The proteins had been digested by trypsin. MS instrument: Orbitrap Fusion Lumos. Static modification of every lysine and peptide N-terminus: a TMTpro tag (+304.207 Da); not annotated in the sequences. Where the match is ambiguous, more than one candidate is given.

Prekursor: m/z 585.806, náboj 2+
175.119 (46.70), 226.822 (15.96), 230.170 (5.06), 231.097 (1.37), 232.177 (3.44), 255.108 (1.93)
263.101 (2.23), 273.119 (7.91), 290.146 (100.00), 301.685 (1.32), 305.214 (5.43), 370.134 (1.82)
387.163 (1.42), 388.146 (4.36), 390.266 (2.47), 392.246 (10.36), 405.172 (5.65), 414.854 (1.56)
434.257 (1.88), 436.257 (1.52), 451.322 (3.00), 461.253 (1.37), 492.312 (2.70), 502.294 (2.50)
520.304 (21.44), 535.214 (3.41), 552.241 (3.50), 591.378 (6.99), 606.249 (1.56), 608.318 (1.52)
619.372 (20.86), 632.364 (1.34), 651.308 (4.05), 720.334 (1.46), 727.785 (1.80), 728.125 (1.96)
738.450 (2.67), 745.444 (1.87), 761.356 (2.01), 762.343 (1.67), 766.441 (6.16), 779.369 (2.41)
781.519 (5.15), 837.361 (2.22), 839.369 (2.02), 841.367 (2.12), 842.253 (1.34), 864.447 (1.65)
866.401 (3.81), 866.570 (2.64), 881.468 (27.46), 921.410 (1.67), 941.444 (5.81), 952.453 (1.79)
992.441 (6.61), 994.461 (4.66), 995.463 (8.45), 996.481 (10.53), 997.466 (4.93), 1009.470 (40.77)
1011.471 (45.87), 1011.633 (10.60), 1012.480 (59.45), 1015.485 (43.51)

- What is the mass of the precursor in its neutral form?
  The neutral mass is 1169.597 Da, from (m/z − 1.00728) × 2.

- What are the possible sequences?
  1. SQVFDDR (confidence 99%)

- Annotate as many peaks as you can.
  175.119 y1; 263.101 int(FD); 273.119 y2-17; 290.146 y2; 305.214 intact tag; 387.163 y3-18; 388.146 y3-17; 392.246 b1; 405.172 y3; 492.312 a2; 502.294 b2-18; 520.304 b2; 535.214 y4-17; 552.241 y4; 591.378 a3; 619.372 b3; 651.308 y5; 738.450 a4; 761.356 y6-18; 762.343 y6-17; 766.441 b4; 779.369 y6; 864.447 b5-17; 881.468 b5

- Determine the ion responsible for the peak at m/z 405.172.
  It is y3 at m/z 405.172: the last 3 residues (DDR), charge 1+.

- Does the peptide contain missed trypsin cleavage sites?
  None.

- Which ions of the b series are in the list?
  b1, b2, b3, b4 and b5.